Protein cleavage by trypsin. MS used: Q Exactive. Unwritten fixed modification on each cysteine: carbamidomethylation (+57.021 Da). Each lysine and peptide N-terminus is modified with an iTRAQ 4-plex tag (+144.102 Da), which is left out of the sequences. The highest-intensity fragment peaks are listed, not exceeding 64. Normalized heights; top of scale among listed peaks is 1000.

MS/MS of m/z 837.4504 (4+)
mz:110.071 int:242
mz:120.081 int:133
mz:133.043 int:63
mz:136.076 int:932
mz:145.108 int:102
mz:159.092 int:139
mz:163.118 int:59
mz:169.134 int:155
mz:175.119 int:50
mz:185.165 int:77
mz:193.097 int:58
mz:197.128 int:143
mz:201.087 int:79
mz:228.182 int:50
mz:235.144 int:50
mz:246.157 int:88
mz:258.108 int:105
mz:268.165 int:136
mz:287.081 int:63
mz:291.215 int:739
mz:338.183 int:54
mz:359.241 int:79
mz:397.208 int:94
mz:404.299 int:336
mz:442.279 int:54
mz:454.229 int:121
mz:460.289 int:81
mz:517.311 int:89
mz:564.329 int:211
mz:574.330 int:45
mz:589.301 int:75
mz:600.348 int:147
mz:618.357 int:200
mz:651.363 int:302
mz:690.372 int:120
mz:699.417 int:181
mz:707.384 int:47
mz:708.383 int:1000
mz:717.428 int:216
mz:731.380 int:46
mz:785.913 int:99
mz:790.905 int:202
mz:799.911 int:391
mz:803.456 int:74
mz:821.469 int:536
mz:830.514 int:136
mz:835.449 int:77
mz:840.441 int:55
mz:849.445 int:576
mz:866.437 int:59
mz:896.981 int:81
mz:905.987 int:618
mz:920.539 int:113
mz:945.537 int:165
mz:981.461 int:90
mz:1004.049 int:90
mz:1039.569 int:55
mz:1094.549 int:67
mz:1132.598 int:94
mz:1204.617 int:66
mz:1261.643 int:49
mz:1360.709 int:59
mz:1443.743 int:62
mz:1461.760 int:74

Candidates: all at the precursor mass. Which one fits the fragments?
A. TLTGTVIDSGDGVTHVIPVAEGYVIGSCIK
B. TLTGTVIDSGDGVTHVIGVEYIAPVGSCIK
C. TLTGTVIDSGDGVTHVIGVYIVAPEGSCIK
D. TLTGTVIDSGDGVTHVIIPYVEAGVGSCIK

A - TLTGTVIDSGDGVTHVIPVAEGYVIGSCIK. Matched b and y ion counts: 25 for A, 20 for B, 20 for C and 20 for D.

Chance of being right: 99%
Fragment assignments: 110.071 is Imm-H, 133.043 is Imm-C(cam), 136.076 is Imm-Y, 145.108 is tag ion, 169.134 is internal PV-CO, 197.128 is internal PV, 201.087 is internal AE, 246.157 is b1, 258.108 is internal AEG, 268.165 is internal PVA, 291.215 is y1, 338.183 is internal VTH, 359.241 is b2, 397.208 is internal PVAE, 404.299 is y2, 442.279 is b3-H2O, 454.229 is internal PVAEG, 460.289 is b3, 517.311 is b4, 564.329 is y3, 600.348 is b5-H2O, 618.357 is b5, 651.363 is y4, 690.372 is y5-H2O, 699.417 is b6-H2O, 708.383 is y5, 717.428 is b6, 790.905 is b15-H2O^2+, 799.911 is b15^2+, 803.456 is y6-H2O, 821.469 is y6, 830.514 is b7, 840.441 is b16-H2O^2+, 849.445 is b16^2+, 896.981 is b17-H2O^2+, 905.987 is b17^2+, 920.539 is y7, 945.537 is b8, 1004.049 is b19^2+, 1039.569 is b20^2+, 1132.598 is b22^2+, 1204.617 is b11, 1261.643 is b12, 1360.709 is b13, 1443.743 is b14-H2O, 1461.760 is b14